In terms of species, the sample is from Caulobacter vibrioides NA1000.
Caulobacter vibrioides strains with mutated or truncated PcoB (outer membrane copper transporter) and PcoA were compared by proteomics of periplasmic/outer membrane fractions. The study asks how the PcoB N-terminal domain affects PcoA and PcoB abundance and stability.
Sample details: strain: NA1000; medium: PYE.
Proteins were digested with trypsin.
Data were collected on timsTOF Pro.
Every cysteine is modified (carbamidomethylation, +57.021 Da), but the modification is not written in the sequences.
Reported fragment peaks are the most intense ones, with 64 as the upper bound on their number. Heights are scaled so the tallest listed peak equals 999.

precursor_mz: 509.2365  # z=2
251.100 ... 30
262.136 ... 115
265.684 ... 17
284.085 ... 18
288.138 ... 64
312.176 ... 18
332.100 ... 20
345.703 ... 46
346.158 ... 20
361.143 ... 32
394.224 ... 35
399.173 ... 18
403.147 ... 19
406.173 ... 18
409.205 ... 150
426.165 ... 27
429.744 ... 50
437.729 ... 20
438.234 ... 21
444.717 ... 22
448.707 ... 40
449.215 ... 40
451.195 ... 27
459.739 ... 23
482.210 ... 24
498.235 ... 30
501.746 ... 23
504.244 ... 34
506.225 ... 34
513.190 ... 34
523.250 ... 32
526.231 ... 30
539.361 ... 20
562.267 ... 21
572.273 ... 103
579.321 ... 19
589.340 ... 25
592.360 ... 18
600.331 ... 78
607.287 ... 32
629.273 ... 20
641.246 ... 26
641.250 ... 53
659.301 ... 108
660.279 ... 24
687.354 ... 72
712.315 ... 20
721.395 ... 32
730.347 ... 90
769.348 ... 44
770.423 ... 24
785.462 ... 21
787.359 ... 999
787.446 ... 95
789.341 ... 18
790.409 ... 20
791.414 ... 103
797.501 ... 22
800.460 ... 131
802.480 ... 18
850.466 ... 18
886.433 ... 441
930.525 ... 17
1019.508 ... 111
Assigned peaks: 787.359: y7, 886.433: y8, 409.205: y3, 262.136: y2, 659.301: y5, 572.273: y4, 730.347: y6, 288.138: b3, 769.348: y7-H2O, 251.100: internal SY, 426.165: internal YFD
Sequence: MVGASYFDK
Estimated probability: 0.99
Formula: C46H68N10O14S | Share of listed intensity explained: 55% | Backbone bonds with an ion: 7 of 8 | From protein: NAD(P)H quinone oxidoreductase, PIG3 family (CCNA_03402, A0A0H3CBI0) | Organism: Caulobacter vibrioides | Stretches of unproven order: D8-K9